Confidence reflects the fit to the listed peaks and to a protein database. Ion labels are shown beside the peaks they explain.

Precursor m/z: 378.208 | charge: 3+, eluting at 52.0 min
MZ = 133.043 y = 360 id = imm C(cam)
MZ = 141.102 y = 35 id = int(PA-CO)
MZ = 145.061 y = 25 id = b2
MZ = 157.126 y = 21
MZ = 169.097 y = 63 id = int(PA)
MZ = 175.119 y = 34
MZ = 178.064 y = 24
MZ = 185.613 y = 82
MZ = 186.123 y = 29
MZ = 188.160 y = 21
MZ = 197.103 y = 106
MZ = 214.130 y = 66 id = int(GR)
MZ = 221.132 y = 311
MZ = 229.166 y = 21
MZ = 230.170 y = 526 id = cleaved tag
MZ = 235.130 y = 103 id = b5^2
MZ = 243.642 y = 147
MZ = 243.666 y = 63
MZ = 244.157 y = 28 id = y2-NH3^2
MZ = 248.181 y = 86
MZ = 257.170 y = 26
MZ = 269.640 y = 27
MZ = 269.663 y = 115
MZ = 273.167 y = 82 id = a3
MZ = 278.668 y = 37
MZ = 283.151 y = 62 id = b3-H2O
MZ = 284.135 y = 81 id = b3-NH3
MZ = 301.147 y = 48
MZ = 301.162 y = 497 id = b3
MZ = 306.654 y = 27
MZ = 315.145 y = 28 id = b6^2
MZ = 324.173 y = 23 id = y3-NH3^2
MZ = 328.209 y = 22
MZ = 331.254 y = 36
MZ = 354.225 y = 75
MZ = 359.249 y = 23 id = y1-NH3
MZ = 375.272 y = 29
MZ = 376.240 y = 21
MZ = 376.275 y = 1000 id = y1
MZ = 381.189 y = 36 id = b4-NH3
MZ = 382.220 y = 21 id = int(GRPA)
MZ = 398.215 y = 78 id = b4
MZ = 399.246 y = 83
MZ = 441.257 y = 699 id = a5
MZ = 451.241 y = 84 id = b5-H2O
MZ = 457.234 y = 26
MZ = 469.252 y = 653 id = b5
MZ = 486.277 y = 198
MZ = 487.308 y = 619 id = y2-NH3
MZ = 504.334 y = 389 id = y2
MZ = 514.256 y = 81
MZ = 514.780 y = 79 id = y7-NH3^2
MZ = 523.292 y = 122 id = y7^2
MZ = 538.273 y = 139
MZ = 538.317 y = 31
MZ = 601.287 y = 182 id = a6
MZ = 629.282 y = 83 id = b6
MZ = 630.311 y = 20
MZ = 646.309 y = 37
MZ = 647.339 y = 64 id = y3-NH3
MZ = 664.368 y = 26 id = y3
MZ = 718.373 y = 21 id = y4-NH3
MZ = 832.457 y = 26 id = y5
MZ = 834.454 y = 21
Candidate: SGRPAC[Carbamidomethyl]QK[TMT6plex] - 0.99
Molecular formula: C43[13C]4H82N15[15N]O14S | Protein match: Transducin beta-like protein 2 (TBL2, Q9Y4P3) | Organism: Homo sapiens

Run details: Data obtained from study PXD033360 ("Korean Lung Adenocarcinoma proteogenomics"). The material is from Homo sapiens. Conditions of this sample: material: lung tissue; clinical group: never-smoker lung adenocarcinoma without EGFR or ALK alteration; extract: tryptic peptides, high-pH reversed-phase fraction, global proteome; fraction: 15. Proteins were proteolysed with trypsin. For these measurements the instrument was Q Exactive and fragmentation was done by HCD.